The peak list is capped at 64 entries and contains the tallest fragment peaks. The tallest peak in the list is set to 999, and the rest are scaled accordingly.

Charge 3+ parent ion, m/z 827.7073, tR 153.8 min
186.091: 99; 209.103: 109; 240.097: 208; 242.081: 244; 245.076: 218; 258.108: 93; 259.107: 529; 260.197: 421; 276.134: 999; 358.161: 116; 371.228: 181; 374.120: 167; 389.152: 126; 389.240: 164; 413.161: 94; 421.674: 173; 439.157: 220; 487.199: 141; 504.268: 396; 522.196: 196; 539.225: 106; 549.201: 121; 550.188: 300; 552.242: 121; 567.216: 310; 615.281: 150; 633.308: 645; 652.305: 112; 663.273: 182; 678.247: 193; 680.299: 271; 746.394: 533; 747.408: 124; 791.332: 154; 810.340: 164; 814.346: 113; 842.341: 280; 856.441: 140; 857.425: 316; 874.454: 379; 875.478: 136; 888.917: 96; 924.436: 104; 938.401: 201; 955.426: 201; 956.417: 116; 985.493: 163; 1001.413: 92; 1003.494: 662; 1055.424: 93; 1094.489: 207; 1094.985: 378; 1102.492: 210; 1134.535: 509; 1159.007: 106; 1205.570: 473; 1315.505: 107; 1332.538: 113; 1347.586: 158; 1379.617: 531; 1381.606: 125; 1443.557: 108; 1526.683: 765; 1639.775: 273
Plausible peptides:
#1 FQQDDAHIFC(pam)AMEQIEDEIK: high, 90%
Formula: C107H161N27O37S2; Error: +0.5 ppm; Intensity explained: 76%; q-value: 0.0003; Source protein: Threonine--tRNA ligase 1, cytoplasmic (Tars1, Q9D0R2); Residues: 457-476; Protein's organism: Mus musculus; Neutral mass: 2480.100 Da
Assigned peaks: 209.103 AH internal; 240.097 EQ-H2O internal; 245.076 ED internal; 258.108 EQ internal; 259.107 b2-NH3; 260.197 y2; 276.134 b2; 358.161 IED internal; 371.228 y3-H2O; 374.120 EDE internal; 389.152 MEQ internal; 389.240 y3; 413.161 b7-NH3^2+; 421.674 b7^2+; 439.157 DDAH internal; 487.199 IEDE internal; 504.268 y4; 633.308 y5; 746.394 y6; 814.346 a7; 842.341 b7; 856.441 y7-H2O; 857.425 y7-NH3; 874.454 y7; 888.917 y14^2+; 924.436 y15^2+; 938.401 b8-NH3; 955.426 b8; 985.493 y8-H2O; 1003.494 y8; 1094.489 y18-H2O^2+; 1094.985 y18-NH3^2+; 1102.492 b9; 1134.535 y9; 1159.007 b19-H2O^2+; 1205.570 y10; 1347.586 b11; 1379.617 y11; 1526.683 y12; 1639.775 y13

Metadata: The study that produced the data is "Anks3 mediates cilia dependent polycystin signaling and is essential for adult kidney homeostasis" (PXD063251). Biological source: Mus musculus. The study asks how Anks3 mediates cilia-dependent polycystin signaling in the kidney. Anks3 was immunoprecipitated from primary kidney cell cultures of an inducible Pkd1 conditional mouse line, with (Pkd1 knockout) or without (wild type) in vitro doxycycline induction, three mice each. The Anks3 interactors and phosphorylation changes were compared by label-free proteomics. Proteins were cut into peptides with trypsin. Measured on Q Exactive Plus.